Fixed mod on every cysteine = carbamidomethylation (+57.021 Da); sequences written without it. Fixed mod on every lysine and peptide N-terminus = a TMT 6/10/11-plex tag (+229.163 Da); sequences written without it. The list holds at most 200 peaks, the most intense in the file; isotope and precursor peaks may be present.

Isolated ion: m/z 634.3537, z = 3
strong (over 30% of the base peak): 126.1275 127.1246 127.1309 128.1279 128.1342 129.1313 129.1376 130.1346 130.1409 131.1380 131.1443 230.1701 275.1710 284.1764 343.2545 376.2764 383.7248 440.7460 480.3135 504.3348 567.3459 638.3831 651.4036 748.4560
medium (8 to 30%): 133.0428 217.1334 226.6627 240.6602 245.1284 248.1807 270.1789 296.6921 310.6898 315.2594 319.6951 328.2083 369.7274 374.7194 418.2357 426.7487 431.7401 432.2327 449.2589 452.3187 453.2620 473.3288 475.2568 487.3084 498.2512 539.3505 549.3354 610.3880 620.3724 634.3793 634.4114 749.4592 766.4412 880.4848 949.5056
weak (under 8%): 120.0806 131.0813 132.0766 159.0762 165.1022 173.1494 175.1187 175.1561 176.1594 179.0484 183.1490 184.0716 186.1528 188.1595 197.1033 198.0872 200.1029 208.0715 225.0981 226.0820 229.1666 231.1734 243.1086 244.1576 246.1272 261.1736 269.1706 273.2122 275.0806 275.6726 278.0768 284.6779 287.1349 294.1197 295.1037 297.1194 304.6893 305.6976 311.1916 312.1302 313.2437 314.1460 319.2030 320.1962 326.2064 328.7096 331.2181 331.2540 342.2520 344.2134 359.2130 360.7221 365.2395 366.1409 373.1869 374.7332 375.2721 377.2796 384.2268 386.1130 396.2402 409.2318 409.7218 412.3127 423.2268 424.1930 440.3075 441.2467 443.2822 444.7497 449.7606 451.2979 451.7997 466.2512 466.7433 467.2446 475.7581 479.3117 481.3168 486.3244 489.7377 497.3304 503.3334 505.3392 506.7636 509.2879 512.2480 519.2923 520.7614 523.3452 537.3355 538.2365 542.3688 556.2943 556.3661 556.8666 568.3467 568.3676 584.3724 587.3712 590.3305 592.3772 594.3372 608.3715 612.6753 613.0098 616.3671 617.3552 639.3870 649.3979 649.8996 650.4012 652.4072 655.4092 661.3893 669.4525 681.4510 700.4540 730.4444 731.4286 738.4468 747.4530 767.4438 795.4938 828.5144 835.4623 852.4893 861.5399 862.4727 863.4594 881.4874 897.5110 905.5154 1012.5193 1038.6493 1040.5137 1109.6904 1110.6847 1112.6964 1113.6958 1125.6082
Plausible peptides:
1) LHSAQNCLPFQK (99%)
PTMs: only the fixed ones; Elemental formula: C79[13C]8H139N21[15N]2O22S; Precursor error: -0.1 ppm; Cleavages seen: 11 of 11; Protein's organism: Rattus norvegicus; Measured neutral mass: 1900.039 Da
Peak annotations: y4 748.46, whole tag 230.17, b4 638.38, b5++ 383.72, y1 376.28, b2 480.31, y2 504.33, tag reporter 130.13, b3++ 284.18, y3 651.40, b3 567.35, tag reporter 127.12, tag reporter 128.13, b1 343.25, b6++ 440.75, tag reporter 131.14, tag reporter 127.13, tag reporter 129.14, tag reporter 131.14, tag reporter 130.14, b3-H2O++ 275.17, tag reporter 126.13, tag reporter 128.13, tag reporter 129.13, b5 766.44, b6 880.48, internal-PF-CO 217.13, b4-H2O++ 310.69, b2++ 240.66, b4++ 319.70, y2-NH3 487.31, b4-H2O 620.37, a1 315.26, b6-NH3++ 432.23, a4 610.39, a2 452.32, b3-H2O 549.34, y4 iso1 749.46, b5-H2O++ 374.72, Imm-C(cam) 133.04, a3 539.35, b6-H2O++ 431.74, internal-PF 245.13, Imm-F 120.08, internal-HS 225.10, a7 1012.52, b7++ 520.76, a5 738.45, internal-QN 243.11, y1 iso1 377.28, b5++ iso1 384.23, y5 861.54, b4 iso1 639.39, y3 iso1 652.41, b3++ iso1 284.68, b6++ iso1 441.25, y2-H2O 486.32, b7 1040.51, whole tag iso1 231.17, a6 852.49, internal-NC 275.08, b7-NH3++ 512.25, b6 iso1 881.49, b2 iso1 481.32, internal-PFQ 373.19, y4++ 374.73, b3-H2O++ iso1 275.67, y2 iso1 505.34, b6-NH3 863.46, internal-AQ 200.10, y4-NH3 731.43, b3 iso1 568.35, internal-SA 159.08, y2-NH3++ 244.16, b5 iso1 767.44, internal-SA-CO 131.08, b4++ iso1 320.20, b6-H2O 862.47, b4-H2O++ iso1 311.19, internal-SAQ 287.13, internal-AQN 314.15, internal-HSAQ 424.19, internal-HS-CO 197.10, y3++ 326.21, y4-H2O 730.44

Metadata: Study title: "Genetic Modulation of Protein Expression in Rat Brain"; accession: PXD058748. The sample under study is from Rattus norvegicus. Recorded for this sample: material: whole brain. Protease for the digest: trypsin. Fragment spectra were generated by HCD and measured on Orbitrap Fusion.